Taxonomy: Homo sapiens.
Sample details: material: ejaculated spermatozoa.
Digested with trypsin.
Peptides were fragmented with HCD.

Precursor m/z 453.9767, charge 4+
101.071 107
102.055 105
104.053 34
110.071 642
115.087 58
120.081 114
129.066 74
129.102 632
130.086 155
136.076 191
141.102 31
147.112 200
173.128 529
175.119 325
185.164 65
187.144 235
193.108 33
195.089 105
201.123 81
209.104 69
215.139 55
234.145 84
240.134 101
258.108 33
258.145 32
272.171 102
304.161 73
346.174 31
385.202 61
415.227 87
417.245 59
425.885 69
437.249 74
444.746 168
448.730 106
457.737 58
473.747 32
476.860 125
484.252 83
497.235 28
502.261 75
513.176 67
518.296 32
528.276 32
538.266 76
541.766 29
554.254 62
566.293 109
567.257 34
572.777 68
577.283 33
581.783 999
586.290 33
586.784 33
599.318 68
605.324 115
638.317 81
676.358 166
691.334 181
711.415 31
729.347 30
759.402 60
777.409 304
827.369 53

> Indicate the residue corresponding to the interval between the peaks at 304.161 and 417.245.
The gap is 113.084, which matches leucine or isoleucine (L/I), residue mass 113.084.

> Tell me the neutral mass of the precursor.
Neutral mass = 4 × (m/z − 1.00728) = 1811.878 Da.

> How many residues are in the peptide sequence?
17 residues.

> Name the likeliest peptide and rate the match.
{"QKQEGAADAHTASTLER": "high, 99%"}

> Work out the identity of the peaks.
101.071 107 a1
102.055 105 imm. E
104.053 34 unknown
110.071 642 imm. H
115.087 58 unknown
120.081 114 b2-18(2+)
129.066 74 unknown
129.102 632 unknown
130.086 155 unknown
136.076 191 unknown
141.102 31 unknown
147.112 200 unknown
173.128 529 unknown
175.119 325 y1
185.164 65 unknown
187.144 235 unknown
193.108 33 unknown
195.089 105 unknown
201.123 81 unknown
209.104 69 unknown
215.139 55 unknown
234.145 84 unknown
240.134 101 b2-17
258.108 33 internal EGA
258.145 32 unknown
272.171 102 unknown
304.161 73 y2
346.174 31 unknown
385.202 61 unknown
415.227 87 unknown
417.245 59 y3
425.885 69 unknown
437.249 74 unknown
444.746 168 unknown
448.730 106 y8-18(2+)
457.737 58 y8(2+)
473.747 32 unknown
476.860 125 unknown
484.252 83 y9-18(2+)
497.235 28 b4-17
502.261 75 unknown
513.176 67 unknown
518.296 32 y4
528.276 32 unknown
538.266 76 unknown
541.766 29 y10-18(2+)
554.254 62 b5-17
566.293 109 unknown
567.257 34 unknown
572.777 68 unknown
577.283 33 y11-18(2+)
581.783 999 unknown
586.290 33 y11(2+)
586.784 33 unknown
599.318 68 unknown
605.324 115 y5
638.317 81 unknown
676.358 166 y6
691.334 181 unknown
711.415 31 unknown
729.347 30 unknown
759.402 60 y7-18
777.409 304 y7
827.369 53 unknown

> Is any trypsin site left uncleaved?
Cleavage did not occur after K2; the total is 1.

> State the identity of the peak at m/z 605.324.
The m/z 605.324 peak is y5, meaning the last 5 residues (STLER), charge 1+.

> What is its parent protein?
Signal peptide peptidase-like 2C (SPPL2C, Q8IUH8), residues 547 to 563.